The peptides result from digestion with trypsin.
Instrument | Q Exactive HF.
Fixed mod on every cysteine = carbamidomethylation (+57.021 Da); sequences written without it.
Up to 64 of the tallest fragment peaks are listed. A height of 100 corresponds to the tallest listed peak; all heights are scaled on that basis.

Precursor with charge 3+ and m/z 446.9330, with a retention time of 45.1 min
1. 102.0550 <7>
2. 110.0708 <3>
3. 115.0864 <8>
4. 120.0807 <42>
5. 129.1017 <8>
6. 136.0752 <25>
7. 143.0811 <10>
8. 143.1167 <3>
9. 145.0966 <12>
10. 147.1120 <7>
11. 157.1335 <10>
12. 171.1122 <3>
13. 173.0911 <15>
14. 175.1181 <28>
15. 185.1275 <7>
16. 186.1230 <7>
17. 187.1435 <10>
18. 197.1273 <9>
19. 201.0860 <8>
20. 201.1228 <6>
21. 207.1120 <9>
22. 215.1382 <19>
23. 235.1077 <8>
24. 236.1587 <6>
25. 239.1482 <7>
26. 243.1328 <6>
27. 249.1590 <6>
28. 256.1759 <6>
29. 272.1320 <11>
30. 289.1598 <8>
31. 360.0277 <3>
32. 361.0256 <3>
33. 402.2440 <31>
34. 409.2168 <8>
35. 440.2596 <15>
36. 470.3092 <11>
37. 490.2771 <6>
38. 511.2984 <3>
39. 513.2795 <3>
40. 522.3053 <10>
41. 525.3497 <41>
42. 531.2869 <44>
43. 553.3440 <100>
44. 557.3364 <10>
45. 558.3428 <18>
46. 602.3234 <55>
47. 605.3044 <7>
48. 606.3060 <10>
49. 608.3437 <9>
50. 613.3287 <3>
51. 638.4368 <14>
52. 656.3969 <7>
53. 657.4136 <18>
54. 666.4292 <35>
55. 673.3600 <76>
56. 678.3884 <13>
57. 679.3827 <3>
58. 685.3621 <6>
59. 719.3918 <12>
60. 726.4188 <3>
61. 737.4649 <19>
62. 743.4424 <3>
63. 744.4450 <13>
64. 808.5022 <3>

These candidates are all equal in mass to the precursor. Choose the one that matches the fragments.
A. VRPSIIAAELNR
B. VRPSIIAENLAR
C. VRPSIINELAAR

Answer: A

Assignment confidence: high, 99%
Assigned peaks: 102.0550 immonium E | 115.0864 internal AA-CO | 120.0807 b2-NH3^2 | 143.0811 internal AA | 157.1335 internal IA-CO | 173.0911 internal AE-CO | 175.1181 y1 | 185.1275 internal IA | 201.0860 internal AE | 201.1228 internal SI | 215.1382 internal EL-CO | 239.1482 b2-NH3 | 243.1328 internal EL | 256.1759 b2 | 272.1320 y2-NH3 | 289.1598 y2 | 402.2440 y3 | 440.2596 b4 | 513.2795 y4-H2O | 525.3497 a5 | 531.2869 y4 | 553.3440 b5 | 602.3234 y5 | 638.4368 a6 | 666.4292 b6 | 673.3600 y6 | 737.4649 b7 | 808.5022 b8